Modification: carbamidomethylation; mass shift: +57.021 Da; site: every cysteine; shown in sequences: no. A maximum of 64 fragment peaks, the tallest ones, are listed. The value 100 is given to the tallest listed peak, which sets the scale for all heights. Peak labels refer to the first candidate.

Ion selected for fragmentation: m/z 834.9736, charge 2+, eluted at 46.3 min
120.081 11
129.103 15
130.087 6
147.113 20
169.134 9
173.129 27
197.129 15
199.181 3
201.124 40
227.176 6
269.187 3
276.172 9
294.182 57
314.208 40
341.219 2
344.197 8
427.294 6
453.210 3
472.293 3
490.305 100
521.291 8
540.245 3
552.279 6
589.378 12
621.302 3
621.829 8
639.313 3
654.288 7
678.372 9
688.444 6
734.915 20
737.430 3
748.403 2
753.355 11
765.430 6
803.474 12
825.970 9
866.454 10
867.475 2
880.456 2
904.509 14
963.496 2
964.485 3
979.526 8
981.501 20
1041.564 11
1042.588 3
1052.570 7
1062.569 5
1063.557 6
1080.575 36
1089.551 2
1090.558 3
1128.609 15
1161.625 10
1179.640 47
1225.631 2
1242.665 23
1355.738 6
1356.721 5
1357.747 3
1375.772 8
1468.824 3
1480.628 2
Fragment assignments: 120.08 [F immonium], 129.10 [y1-H2O], 130.09 [y1-NH3], 147.11 [y1], 169.13 [int. VP-CO], 173.13 [a2], 197.13 [int. VP], 199.18 [int. IL-CO], 201.12 [b2], 227.18 [int. IL], 276.17 [y2-H2O], 294.18 [y2], 314.21 [b3], 341.22 [int. LLN], 344.20 [int. PVF], 427.29 [b4], 453.21 [int. HTDV], 472.29 [y4-H2O], 490.31 [y4], 521.29 [y9++], 589.38 [y5], 621.83 [y11++], 678.37 [y12++], 688.44 [y6], 734.92 [y13++], 737.43 [a7], 748.40 [b7-NH3], 765.43 [b7], 803.47 [y7], 825.97 [parent-H2O++], 904.51 [y8], 963.50 [b9-H2O], 964.49 [b9-NH3], 981.50 [b9], 1062.57 [b10-H2O], 1063.56 [b10-NH3], 1080.58 [b10], 1128.61 [y10], 1161.63 [b11-H2O], 1179.64 [b11], 1225.63 [y11-NH3], 1242.67 [y11], 1355.74 [y12], 1357.75 [b13-H2O], 1375.77 [b13], 1468.82 [y13]
Best hit: SILLNSHTDVVPVFK
Estimated probability: 99%
Modified residues: none; Calculated mass: 1667.9247 Da; Precursor mass error: +4.8 ppm; Share of listed intensity explained: 88%; Source protein: Aminoacylase-1 (ACY1, Q03154); Protein positions: 74-88; Taxon: Homo sapiens; Precursor neutral mass: 1667.933 Da

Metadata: The analysed material came from Homo sapiens. The fragmentation method was HCD.